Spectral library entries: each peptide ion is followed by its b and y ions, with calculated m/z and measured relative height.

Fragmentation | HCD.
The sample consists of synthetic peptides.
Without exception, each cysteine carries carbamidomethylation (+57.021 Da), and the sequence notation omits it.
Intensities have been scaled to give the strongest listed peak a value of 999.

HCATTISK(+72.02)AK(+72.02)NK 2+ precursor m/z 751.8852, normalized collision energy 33
261.156=415 <y2>
461.272=628 <y3>
532.309=398 <y4>
819.457=899 <y6>
1134.636=792 <y9>
1205.674=999 <y10>

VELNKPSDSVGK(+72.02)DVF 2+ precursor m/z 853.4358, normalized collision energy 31
166.086=210 <y1>
229.118=999 <b2>
265.155=204 <y2>
342.202=187 <b3>
380.182=25 <y3>
412.213=60 <y7^2>
442.230=23 <b8^2>
456.245=113 <b4>
485.746=34 <b9^2>
535.280=13 <b10^2>
580.298=94 <y4>
584.340=115 <b5>
637.319=28 <y5>
663.849=39 <b12^2>
721.362=133 <b13^2>
736.388=9 <y6>
739.380=16 <y13^2>
768.425=34 <b7>
770.896=9 <b14^2>
883.452=121 <b8>
970.484=225 <b9>
1069.552=295 <b10>
1122.531=117 <y10>
1126.574=140 <b11>
1250.626=11 <y11>
1326.690=77 <b12>
1364.669=10 <y12>
1441.717=169 <b13>
1477.753=39 <y13>

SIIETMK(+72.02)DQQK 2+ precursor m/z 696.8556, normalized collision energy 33
147.113=326 <y1>
201.123=999 <b2>
275.171=115 <y2>
314.207=154 <b3>
403.230=97 <y3>
518.257=271 <y4>
718.373=216 <y5>
849.413=300 <y6>
950.461=250 <y7>
1079.504=201 <y8>
1192.588=76 <y9>

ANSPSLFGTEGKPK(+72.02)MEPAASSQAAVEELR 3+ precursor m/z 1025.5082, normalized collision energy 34
175.119=139 <y1>
186.087=201 <b2>
273.119=144 <b3>
288.203=159 <y2>
417.246=111 <y3>
546.288=120 <y4>
570.288=34 <b6>
645.357=109 <y5>
664.844=129 <y13^2>
716.394=191 <y6>
717.357=36 <b7>
787.431=201 <y7>
915.489=110 <y8>
943.470=133 <y17^2>
993.485=41 <b19^2>
1002.521=260 <y9>
1007.517=65 <y18^2>
1036.028=75 <y19^2>
1089.553=447 <y10>
1151.073=47 <y21^2>
1160.591=336 <y11>
1179.584=337 <y22^2>
1180.065=349 <b23^2>
1231.628=149 <y12>
1253.118=267 <y23^2>
1309.660=74 <y24^2>
1328.680=999 <y13>
1353.176=81 <y25^2>
1401.703=92 <y26^2>
1457.723=208 <y14>
1588.764=150 <y15>
1885.932=395 <y17>

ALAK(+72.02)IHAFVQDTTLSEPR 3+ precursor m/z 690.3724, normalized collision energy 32
175.119=439 <y1>
185.128=954 <b2>
201.111=210 <y3^2>
256.166=60 <b3>
272.172=999 <y2>
285.186=14 <b5^2>
301.169=13 <y5^2>
351.693=25 <y6^2>
353.716=42 <b6^2>
389.235=47 <b7^2>
401.214=181 <y3>
402.217=43 <y7^2>
456.282=140 <b4>
488.246=939 <y4>
512.303=9 <b9^2>
523.759=7 <y9^2>
569.366=40 <b5>
601.330=654 <y5>
633.846=70 <b11^2>
646.828=11 <y11^2>
682.346=3 <y12^2>
684.370=33 <b12^2>
702.378=487 <y6>
706.425=86 <b6>
750.876=233 <y13^2>
777.462=152 <b7>
791.435=3 <b14^2>
803.426=405 <y7>
807.418=68 <y14^2>
899.473=12 <b16^2>
907.476=93 <y15^2>
918.453=620 <y8>
924.530=204 <b8>
942.994=316 <y16^2>
999.536=14 <y17^2>
1023.599=262 <b9>
1046.511=336 <y9>
1145.580=111 <y10>
1151.657=55 <b10>
1266.684=92 <b11>
1292.648=70 <y11>
1363.685=68 <y12>
1468.779=22 <b13>
1500.744=16 <y13>
1613.828=21 <y14>

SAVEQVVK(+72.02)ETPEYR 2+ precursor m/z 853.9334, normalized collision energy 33
159.076=125 <b2>
175.119=517 <y1>
258.145=209 <b3>
338.182=210 <y2>
387.187=102 <b4>
515.246=117 <b5>
564.278=381 <y4>
614.314=144 <b6>
665.325=328 <y5>
794.368=402 <y6>
994.484=746 <y7>
1093.552=999 <y8>
1192.621=477 <y9>
1320.679=208 <y10>
1449.722=134 <y11>

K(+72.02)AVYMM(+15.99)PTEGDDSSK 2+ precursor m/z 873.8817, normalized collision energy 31
147.113=33 <y1>
272.160=453 <b2>
321.177=27 <y3>
371.229=999 <b3>
436.204=62 <y4>
534.292=22 <b4>
541.719=60 <y10^2>
551.231=37 <y5>
607.239=19 <y11^2>
608.252=89 <y6>
737.295=35 <y7>
738.305=35 <y13^2>
812.368=7 <b6>
935.395=591 <y9>
1082.431=94 <y10>
1213.471=127 <y11>
1376.534=60 <y12>
1475.603=37 <y13>
1546.640=10 <y14>

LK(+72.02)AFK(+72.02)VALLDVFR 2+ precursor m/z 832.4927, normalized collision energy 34
175.119=204 <y1>
314.207=661 <b2>
322.187=77 <y2>
385.245=526 <b3>
421.256=413 <y3>
532.313=60 <b4>
536.283=149 <y4>
649.367=165 <y5>
732.429=41 <b5>
762.451=222 <y6>
831.497=13 <b6>
833.488=753 <y7>
902.535=12 <b7>
932.556=761 <y8>
1132.672=444 <y9>
1279.741=551 <y10>
1350.778=999 <y11>
1550.894=14 <y12>

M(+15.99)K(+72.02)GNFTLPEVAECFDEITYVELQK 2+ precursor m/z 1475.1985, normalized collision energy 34
275.171=335 <y2>
348.159=999 <b2>
388.255=401 <y3>
405.180=621 <b3>
517.298=742 <y4>
519.223=523 <b4>
616.366=420 <y5>
880.477=390 <y7>